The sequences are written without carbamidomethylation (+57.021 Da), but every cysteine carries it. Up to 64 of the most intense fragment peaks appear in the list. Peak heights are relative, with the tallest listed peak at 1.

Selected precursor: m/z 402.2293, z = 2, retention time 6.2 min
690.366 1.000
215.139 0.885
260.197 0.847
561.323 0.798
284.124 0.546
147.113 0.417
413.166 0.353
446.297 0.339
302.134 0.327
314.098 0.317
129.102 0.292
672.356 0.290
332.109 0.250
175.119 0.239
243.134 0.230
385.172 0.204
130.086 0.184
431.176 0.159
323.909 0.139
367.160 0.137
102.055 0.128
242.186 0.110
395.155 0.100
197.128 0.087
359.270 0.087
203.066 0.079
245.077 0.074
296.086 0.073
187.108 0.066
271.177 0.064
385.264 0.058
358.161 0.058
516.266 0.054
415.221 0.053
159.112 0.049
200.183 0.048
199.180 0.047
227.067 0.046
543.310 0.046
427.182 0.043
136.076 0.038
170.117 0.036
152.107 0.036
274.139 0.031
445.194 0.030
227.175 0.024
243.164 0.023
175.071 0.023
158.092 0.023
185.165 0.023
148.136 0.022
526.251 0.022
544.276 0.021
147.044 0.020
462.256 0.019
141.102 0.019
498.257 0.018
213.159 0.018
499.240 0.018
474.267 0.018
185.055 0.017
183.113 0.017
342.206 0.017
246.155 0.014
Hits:
#1 LEDSVLK	confident
Modifications: none
Calculated mass: 802.4436 Da
Matched intensity: 79%
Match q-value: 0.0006
Precursor neutral mass: 802.444 Da
Stretches of unproven order: none
Labelled peaks:
690.366 1.000 = y6
215.139 0.885 = a2
260.197 0.847 = y2
561.323 0.798 = y5
284.124 0.546 = internal-DSV-H2O
147.113 0.417 = y1
413.166 0.353 = ?
446.297 0.339 = y4
302.134 0.327 = internal-DSV
314.098 0.317 = internal-EDS-H2O
129.102 0.292 = y1-H2O
672.356 0.290 = y6-H2O
332.109 0.250 = internal-EDS
175.119 0.239 = ?
243.134 0.230 = b2
385.172 0.204 = ?
130.086 0.184 = y1-NH3
431.176 0.159 = internal-EDSV
323.909 0.139 = ?
367.160 0.137 = ?
102.055 0.128 = Imm-E
242.186 0.110 = y2-H2O
395.155 0.100 = ?
197.128 0.087 = ?
359.270 0.087 = ?
203.066 0.079 = internal-DS
245.077 0.074 = internal-ED
296.086 0.073 = ?
187.108 0.066 = internal-SV
271.177 0.064 = ?
385.264 0.058 = ?
358.161 0.058 = b3
516.266 0.054 = ?
415.221 0.053 = internal-DSVL
159.112 0.049 = internal-SV-CO
200.183 0.048 = ?
199.180 0.047 = ?
227.067 0.046 = internal-ED-H2O
543.310 0.046 = y5-H2O
427.182 0.043 = b4-H2O
136.076 0.038 = ?
170.117 0.036 = ?
152.107 0.036 = ?
274.139 0.031 = ?
445.194 0.030 = b4
227.175 0.024 = ?
243.164 0.023 = ?
175.071 0.023 = internal-DS-CO
158.092 0.023 = ?
185.165 0.023 = internal-VL-CO
148.136 0.022 = ?
526.251 0.022 = b5-H2O
544.276 0.021 = ?
147.044 0.020 = ?
462.256 0.019 = ?
141.102 0.019 = ?
498.257 0.018 = ?
213.159 0.018 = internal-VL
499.240 0.018 = ?
474.267 0.018 = ?
185.055 0.017 = internal-DS-H2O
183.113 0.017 = ?
342.206 0.017 = ?
246.155 0.014 = ?

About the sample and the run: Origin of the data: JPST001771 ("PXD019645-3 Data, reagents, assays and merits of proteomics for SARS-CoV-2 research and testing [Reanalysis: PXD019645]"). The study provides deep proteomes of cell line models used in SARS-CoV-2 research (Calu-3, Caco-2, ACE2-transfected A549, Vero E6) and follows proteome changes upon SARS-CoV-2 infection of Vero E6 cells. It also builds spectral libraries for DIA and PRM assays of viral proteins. Sample conditions: material: cells. The digesting enzyme was trypsin. Measured on Orbitrap Fusion Lumos.